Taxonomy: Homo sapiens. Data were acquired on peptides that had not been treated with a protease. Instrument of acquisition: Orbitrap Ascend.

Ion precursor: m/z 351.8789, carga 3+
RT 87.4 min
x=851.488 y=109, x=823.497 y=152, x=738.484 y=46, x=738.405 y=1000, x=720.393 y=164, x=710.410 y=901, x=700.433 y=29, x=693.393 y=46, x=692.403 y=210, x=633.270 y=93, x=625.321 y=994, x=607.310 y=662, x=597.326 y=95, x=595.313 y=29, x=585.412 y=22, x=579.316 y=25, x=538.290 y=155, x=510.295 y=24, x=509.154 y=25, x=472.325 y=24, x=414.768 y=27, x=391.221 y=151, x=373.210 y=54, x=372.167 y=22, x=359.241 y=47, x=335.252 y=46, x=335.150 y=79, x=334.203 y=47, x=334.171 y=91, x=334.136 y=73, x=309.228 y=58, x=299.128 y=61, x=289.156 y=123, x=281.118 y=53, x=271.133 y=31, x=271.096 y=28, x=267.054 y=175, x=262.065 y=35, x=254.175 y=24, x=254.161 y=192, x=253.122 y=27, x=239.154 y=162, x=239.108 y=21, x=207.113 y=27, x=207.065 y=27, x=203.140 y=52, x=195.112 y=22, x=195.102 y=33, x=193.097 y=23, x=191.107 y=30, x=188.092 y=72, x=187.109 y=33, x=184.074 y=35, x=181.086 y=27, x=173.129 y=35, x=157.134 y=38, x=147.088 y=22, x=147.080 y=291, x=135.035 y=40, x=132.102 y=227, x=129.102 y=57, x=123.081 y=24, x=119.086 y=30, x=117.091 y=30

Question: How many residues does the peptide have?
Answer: It contains 9 residues.

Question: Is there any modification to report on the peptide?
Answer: The answer is no.

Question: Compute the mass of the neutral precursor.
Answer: Using (m/z − 1.00728) × 3, the mass is 1052.615 Da.

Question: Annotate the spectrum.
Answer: 132.102: y1 +I; 203.140: y2 +A; 254.161: b2 +RP; 391.221: b3 +H; 538.290: b4 +F; 625.321: b5 +S; 738.405: b6 +I; 851.488: b7 +I; 373.210: b3-H2O; 187.109: b3-H2O++; 607.310: b5-H2O; 720.393: b6-H2O; 510.295: a4; 597.326: a5; 710.410: a6; 823.497: a7; 372.167: internal-HFS

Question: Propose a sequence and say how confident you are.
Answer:
1) RPHFSIIAI	near certain, 99%

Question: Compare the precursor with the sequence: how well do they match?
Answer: With a calculated m/z of 351.8783, the error comes to +1.7 ppm.